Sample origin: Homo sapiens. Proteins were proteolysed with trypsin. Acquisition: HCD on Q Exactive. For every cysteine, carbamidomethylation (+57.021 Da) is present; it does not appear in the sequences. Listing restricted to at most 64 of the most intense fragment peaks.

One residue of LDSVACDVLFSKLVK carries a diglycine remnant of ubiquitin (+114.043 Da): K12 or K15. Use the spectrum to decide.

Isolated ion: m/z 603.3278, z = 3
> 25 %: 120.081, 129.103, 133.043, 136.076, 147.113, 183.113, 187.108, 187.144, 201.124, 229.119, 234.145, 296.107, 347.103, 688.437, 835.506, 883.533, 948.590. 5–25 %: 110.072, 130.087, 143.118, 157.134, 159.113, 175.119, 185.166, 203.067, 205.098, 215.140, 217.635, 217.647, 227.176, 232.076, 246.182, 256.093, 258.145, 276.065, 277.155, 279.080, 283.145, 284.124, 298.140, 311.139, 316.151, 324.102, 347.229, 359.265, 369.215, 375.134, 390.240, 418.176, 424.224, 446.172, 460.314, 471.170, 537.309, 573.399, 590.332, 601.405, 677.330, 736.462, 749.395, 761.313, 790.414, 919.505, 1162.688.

The modified residue is K12: LDSVACDVLFSK(+114.04)LVK. Putting the modification on K12 matches y(1) at 147.113, y(2) at 246.182 and y(3) at 359.265; putting it on K15 does not.

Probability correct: 99%
What each peak is: y(6) 835.506, immonium F 120.081, b(2) 229.119, a(2) 201.124, y(1) 147.113, y(5) 688.437, y(7) 948.590, internal ACD 347.103, immonium C(cam) 133.043, y(1)-H2O 129.103, y(1)-NH3 130.087, b(3)-H2O 298.140, internal CDV 375.134, y(9) 1162.688, y(2) 246.182, b(3) 316.151, b(7) 761.313, internal SVAC 418.176, y(3) 359.265, y(4) 601.405, internal SVA 258.145, internal VACD 446.172, internal LFSK(+114.04) 590.332
Probably co-isolated: CYFYLLISK (2+, m/z 603.82): y(2) 234.145, b(2) 324.102, y(3) 347.229, y(4) 460.314, b(3) 471.170, y(5) 573.399, y(6) 736.462, y(7) 883.533